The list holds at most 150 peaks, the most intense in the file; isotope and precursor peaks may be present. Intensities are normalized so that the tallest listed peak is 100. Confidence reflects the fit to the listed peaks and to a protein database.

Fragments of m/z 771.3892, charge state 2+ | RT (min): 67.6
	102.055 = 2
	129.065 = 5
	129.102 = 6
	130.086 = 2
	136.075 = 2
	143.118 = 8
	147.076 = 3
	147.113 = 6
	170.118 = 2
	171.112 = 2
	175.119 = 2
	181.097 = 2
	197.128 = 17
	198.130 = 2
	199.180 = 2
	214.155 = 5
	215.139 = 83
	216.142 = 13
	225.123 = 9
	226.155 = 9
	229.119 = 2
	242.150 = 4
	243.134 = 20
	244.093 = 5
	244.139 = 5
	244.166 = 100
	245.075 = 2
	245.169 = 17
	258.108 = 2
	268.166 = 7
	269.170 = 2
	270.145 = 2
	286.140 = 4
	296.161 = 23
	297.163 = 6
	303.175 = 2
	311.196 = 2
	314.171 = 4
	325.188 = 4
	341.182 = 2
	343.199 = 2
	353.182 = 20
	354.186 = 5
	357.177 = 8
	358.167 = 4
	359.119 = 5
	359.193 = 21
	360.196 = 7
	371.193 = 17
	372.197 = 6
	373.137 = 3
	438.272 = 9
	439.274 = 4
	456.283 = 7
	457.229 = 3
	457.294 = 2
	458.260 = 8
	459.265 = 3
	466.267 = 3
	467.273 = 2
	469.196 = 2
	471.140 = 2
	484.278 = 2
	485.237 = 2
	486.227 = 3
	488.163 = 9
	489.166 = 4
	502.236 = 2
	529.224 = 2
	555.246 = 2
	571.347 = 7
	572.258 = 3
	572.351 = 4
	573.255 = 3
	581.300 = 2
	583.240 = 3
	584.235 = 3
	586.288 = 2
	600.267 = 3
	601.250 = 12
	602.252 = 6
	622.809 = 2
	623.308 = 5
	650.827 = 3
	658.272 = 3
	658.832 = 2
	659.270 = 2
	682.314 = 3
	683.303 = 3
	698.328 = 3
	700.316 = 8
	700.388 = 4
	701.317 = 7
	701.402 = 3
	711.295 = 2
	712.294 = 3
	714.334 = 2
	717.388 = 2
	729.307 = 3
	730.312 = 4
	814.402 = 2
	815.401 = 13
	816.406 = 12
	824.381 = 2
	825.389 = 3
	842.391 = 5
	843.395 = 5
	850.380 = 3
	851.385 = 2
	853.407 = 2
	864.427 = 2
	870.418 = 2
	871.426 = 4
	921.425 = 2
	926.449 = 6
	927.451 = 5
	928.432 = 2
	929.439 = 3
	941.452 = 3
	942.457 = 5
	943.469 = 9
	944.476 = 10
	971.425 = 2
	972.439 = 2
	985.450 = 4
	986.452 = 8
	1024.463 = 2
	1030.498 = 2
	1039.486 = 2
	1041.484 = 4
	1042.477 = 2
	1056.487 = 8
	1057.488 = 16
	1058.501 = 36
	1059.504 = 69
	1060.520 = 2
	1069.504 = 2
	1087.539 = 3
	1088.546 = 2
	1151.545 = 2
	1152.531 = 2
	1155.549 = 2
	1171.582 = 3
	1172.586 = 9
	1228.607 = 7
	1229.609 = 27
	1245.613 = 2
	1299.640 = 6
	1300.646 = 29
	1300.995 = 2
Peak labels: [(147.113, "y1 +K"), (244.166, "y2 +P"), (359.193, "y3 +D"), (458.260, "y4 +V"), (571.347, "y5 +L"), (700.388, "y6 +E"), (943.469, "y8 +QD"), (1058.501, "y9 +D"), (1171.582, "y10 +I"), (1228.607, "y11 +G"), (1299.640, "y12 +A"), (243.134, "b2 +EI"), (314.171, "b3 +A"), (371.193, "b4 +G"), (484.278, "b5 +I"), (842.391, "b8 +DQD"), (971.425, "b9 +E"), (129.102, "y1-H2O"), (130.086, "y1-NH3"), (226.155, "y2-H2O"), (341.182, "y3-H2O"), (926.449, "y8-NH3"), (1041.484, "y9-NH3"), (225.123, "b2-H2O"), (296.161, "b3-H2O"), (353.182, "b4-H2O"), (466.267, "b5-H2O"), (581.300, "b6-H2O"), (824.381, "b8-H2O"), (102.055, "a1"), (215.139, "a2"), (343.199, "a4"), (456.283, "a5"), (129.065, "internal-AG"), (143.118, "internal-GI-CO"), (171.112, "internal-GI"), (229.119, "internal-ID"), (242.150, "internal-IAG"), (244.093, "internal-DQ"), (245.075, "internal-DE"), (286.140, "internal-GID"), (357.177, "internal-IDQ"), (359.119, "internal-DQD"), (373.137, "internal-QDE"), (457.229, "internal-DELV"), (488.163, "internal-DQDE"), (216.142, "a2 isotope"), (244.139, "b2 isotope"), (245.169, "y2 isotope"), (297.163, "b3-H2O isotope"), (354.186, "b4-H2O isotope"), (360.196, "y3 isotope"), (372.197, "b4 isotope"), (459.265, "y4 isotope"), (467.273, "b5-H2O isotope"), (489.166, "internal-DQDE isotope"), (572.351, "y5 isotope"), (843.395, "b8 isotope"), (927.451, "y8-NH3 isotope"), (944.476, "y8 isotope")]
Assignment: EIAGIDQDELVDPK
Probability: 0.99
Mass error: +1.2 ppm | Intensity explained: 57% | Bond coverage: 11 of 13 | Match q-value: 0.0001 | Taxon: Pisum sativum

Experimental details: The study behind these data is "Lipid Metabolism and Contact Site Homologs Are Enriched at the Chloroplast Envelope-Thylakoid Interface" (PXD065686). Sample species: Lathyrus oleraceus. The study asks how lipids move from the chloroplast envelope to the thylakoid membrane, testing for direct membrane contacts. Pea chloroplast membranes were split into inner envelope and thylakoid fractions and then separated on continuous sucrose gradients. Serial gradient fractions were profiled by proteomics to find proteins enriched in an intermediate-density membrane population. Sample details: material: chloroplast membrane fraction; extract: sucrose gradient membrane fraction, in-gel tryptic digest. The digestion used trypsin. The spectra were recorded on Orbitrap Eclipse.